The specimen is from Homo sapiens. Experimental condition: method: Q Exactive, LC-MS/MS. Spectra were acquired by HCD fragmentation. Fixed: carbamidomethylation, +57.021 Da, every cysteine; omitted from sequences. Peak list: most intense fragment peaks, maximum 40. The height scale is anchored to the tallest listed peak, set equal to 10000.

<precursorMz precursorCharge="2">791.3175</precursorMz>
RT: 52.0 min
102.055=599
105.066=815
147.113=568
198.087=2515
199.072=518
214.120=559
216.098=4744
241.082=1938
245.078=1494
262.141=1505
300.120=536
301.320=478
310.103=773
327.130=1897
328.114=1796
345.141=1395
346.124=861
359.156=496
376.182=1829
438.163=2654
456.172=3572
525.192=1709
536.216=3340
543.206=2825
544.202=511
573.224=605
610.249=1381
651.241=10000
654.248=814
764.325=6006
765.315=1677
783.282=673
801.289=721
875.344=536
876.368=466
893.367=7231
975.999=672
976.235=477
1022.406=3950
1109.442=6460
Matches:
* QESQSEEIDCNDK (0.95)
PTMs: only the fixed ones; Calculated monoisotopic mass: 1580.6260 Da; Precursor error: -3.5 ppm; Explained intensity: 80%; Source protein: Kininogen-1 (KNG1, P01042); Position in protein: 19-31; Taxon: Homo sapiens; Stretches of unproven order: Q1-S3
Annotated peaks:
- E immonium, 102.055
- y1, 147.113
- int(SQ-H2O), 198.087
- int(SQ), 216.098
- b2-NH3, 241.082
- y2, 262.141
- b3-H2O, 327.130
- b3-NH3, 328.114
- b3, 345.141
- int(SEE), 346.124
- y3-NH3, 359.156
- y3, 376.182
- b4-NH3, 456.172
- y4, 536.216
- b5-NH3, 543.206
- y10-H2O 2+, 610.249
- y5, 651.241
- y6, 764.325
- b7-NH3, 801.289
- y7, 893.367
- y8, 1022.406
- y9, 1109.442